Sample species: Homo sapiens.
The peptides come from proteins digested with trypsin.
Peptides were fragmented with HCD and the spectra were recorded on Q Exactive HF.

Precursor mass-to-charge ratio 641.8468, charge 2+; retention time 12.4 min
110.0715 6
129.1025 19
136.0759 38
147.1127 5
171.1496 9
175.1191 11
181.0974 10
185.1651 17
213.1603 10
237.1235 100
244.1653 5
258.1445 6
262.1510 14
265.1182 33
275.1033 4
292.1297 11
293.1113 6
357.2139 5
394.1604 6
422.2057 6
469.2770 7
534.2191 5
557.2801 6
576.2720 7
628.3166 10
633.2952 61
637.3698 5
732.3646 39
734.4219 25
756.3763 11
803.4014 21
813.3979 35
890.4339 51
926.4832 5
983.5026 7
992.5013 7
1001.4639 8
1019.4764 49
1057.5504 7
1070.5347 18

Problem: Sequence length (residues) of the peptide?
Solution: Peptide length = 14 residues.

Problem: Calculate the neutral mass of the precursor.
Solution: The expression (m/z − 1.00728) × 2 evaluates to 1281.679 Da.

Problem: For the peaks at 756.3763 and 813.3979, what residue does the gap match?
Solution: It works out to 57.0216, which fits glycine (G) (residue mass 57.0215).

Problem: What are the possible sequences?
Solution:
- VLSGLGGAAASSHR, high

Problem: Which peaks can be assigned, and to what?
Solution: 110.0715 = Imm-H | 175.1191 = y1 | 185.1651 = a2 | 213.1603 = b2 | 258.1445 = int. LSG | 357.2139 = b4 | 557.2801 = y5 | 628.3166 = y6 | 637.3698 = b8-H2O | 756.3763 = y8 | 813.3979 = y9 | 926.4832 = y10 | 983.5026 = y11 | 1070.5347 = y12

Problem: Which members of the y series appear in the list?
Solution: y1, y5, y6, y8, y9, y10, y11 and y12.